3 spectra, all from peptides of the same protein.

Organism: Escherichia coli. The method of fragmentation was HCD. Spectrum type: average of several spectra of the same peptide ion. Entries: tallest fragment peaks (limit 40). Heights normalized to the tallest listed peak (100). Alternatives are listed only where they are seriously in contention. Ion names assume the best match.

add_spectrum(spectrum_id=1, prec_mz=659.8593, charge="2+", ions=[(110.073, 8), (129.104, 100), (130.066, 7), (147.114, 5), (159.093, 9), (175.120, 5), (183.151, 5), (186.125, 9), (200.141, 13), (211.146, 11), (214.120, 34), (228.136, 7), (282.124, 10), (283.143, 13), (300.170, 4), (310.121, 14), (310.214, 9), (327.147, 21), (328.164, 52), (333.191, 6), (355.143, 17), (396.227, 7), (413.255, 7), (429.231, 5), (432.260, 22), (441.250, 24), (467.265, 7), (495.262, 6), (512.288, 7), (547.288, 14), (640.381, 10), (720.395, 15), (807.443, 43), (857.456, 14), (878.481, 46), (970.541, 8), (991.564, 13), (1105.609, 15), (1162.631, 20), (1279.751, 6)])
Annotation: y1 +R (175.120); y3 +TG (333.191); y4 +V (432.260); y5 +D (547.288); y7 +FL (807.443); y8 +A (878.481); y9 +L (991.564); y10 +N (1105.609); y11 +G (1162.631); b2 +[Carbamidomethyl]-VG (214.120); b3 +N (328.164); b4 +L (441.250); b5 +A (512.288); b5-17 (495.262); a1 (129.104); a2 (186.125); a3 (300.170); a4 (413.255); int NL-28 (200.141); int NL (228.136); int LDVT (429.231)
Best hit: [Carbamidomethyl]-VGNLAFLDVTGR
Estimated probability: 99%

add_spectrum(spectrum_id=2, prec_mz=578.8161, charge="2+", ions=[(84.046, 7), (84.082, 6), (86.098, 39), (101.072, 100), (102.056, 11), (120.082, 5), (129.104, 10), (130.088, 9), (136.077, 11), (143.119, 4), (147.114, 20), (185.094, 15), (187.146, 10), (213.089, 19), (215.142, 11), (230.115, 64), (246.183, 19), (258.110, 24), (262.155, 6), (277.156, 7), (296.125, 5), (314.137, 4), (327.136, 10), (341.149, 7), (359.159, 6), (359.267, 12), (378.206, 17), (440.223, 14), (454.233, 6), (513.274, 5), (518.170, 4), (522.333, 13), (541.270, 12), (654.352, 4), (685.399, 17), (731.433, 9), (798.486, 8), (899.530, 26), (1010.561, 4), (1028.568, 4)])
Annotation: y1 +K (147.114); y2 +V (246.183); y3 +I (359.267); y4 +Y (522.333); y5 +Y (685.399); y6 +L (798.486); y7 +T (899.530); y8 +E (1028.568); b2 +[Carbamidomethyl]-AE (258.110); b3 +T (359.159); y1-18 (129.104); y1-17 (130.088); y8-18 (1010.561); b3-18 (341.149); b4-18 (454.233); a1 (101.072); a2 (230.115); int TL-28 (187.146); int TL (215.142); int LY (277.156); int YY (327.136); int TLY (378.206); int LYY (440.223); int TLYY (541.270); E-18 immonium (84.046); K-17 immonium (84.082); L/I immonium (86.098); E immonium (102.056); Y immonium (136.077)
Best hit: [Carbamidomethyl]-AETLYYIVK
Estimated probability: 90%
Other possibilities: AE[Carbamidomethyl]TLYYIVK (10%)
The fragments leave the site open.

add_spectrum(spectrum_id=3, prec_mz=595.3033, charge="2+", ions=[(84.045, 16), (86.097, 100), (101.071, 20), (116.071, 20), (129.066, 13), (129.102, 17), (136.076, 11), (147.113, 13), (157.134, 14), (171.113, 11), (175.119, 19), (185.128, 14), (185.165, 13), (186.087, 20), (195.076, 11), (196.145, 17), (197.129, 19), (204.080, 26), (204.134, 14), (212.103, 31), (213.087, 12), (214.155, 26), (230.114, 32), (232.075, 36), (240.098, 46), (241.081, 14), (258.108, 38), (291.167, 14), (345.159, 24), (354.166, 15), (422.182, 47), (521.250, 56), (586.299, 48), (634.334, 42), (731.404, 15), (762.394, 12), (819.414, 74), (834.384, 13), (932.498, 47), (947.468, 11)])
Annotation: y1 +R (175.119); y4 +GCS (422.182); y5 +V (521.250); y6 +I (634.334); y7 +Q (762.394); y8 +G (819.414); y9 +I (932.498); b2 +QE (258.108); b2-18 (240.098); b2-17 (241.081); b3-17 (354.166); a1 (101.071); a2 (230.114); precursor-18^2 (586.299); int IG (171.113); int GQ (186.087); E-18 immonium (84.045); L/I immonium (86.097)
Best hit: QEIGQIVGCSR
Estimated probability: 99%

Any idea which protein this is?
DNA-binding transcriptional dual regulator CRP (crp, P0ACJ8).

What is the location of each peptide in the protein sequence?
AETLYYIVK (37-45), VGNLAFLDVTGR (132-143), QEIGQIVGCSR (171-181).

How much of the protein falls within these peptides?
Covered residues: 32/210 (15%).